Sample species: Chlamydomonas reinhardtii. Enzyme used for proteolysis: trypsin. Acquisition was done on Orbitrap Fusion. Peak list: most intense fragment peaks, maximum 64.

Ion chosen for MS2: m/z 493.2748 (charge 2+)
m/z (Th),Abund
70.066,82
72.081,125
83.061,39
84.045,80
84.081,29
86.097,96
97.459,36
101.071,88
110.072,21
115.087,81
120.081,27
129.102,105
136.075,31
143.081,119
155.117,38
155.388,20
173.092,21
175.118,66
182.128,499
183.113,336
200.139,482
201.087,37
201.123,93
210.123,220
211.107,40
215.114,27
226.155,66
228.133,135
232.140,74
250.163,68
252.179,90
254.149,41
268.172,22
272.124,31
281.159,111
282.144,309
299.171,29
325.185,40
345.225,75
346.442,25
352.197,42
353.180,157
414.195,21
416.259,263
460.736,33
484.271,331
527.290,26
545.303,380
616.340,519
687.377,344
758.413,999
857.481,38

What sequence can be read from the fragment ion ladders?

Precursor m/z 493.2748, charge 2+, neutral mass 984.535 Da.

The y-ion series, read from the C-terminus, with a start of 19.018 (water plus a proton):
y1 175.118: +156.100 = R
y2 232.140: +57.022 = G
y3 345.225: +113.085 = L/I
y4 416.259: +71.034 = A
y5 545.303: +129.044 = E
y6 616.340: +71.037 = A
y7 687.377: +71.037 = A
y8 758.413: +71.036 = A
y9 857.481: +99.068 = V
What is left from the last y ion to MH+: 128.06 = Q

b ions in order from the N-terminus, measured from a proton (1.007):
b2 228.133: +227.126 = a gap that may be A + R, or L/I + N, or Q + V (this step gives no order)
b3 299.171: +71.038 = A

We match the spectrum to QVAAAEALGR, calculated mass 984.535 Da. The masses do not tell L from I, so that choice is not read from the ladders.

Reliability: 0.99
Ions assigned: y8 758.413, y6 616.340, a2 200.139, y5 545.303, y7 687.377, precursor-H2O^2+ 484.271, b3-NH3 282.144, y4 416.259, b2-H2O 210.123, b4-NH3 353.180, b2 228.133, imm V 72.081, internal-AA 143.081, b3-H2O 281.159, imm L/I 86.097, a1 101.071, internal-AA-CO 115.087, imm E-H2O 84.045, y3 345.225, y2 232.140, y1 175.118, b4-H2O 352.197, b2-NH3 211.107, y9 857.481, internal-AE 201.087, internal-AAE 272.124, b3 299.171, y2-NH3 215.114, y5-H2O 527.290, internal-AE-CO 173.092